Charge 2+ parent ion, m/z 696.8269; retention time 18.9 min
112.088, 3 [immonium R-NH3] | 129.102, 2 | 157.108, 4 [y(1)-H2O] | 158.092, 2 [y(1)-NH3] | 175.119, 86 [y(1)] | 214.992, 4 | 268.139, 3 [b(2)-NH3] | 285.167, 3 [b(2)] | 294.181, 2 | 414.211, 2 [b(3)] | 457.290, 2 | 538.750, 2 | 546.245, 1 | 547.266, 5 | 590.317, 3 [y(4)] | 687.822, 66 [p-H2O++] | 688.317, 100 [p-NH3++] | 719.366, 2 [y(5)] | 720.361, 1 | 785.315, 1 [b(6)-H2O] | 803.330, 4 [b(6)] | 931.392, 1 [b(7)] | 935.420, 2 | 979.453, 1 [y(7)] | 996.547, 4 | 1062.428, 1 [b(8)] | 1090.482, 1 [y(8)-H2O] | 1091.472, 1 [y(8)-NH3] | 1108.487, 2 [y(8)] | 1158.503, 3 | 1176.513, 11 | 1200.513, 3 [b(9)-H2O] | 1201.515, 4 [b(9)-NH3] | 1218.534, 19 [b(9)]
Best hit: QREMEEQMRR
Assignment confidence: confident, 99%
Chemical formula: C53H93N21O19S2
Error: -0.4 ppm
Bonds covered: 7 of 9
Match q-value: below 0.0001
Protein's organism: Mus musculus
Measured neutral mass: 1391.639 Da
Residues whose order the peaks leave open: Q1-R2, M4-E5

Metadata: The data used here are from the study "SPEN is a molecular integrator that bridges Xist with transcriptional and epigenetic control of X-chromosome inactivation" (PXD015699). The analysed material came from Mus musculus. Recorded for this sample: material: nuclear extract; extract: GFP-trap immunoprecipitate. The protein sample was treated with trypsin for digestion. Data were collected with HCD fragmentation on Q Exactive HF-X.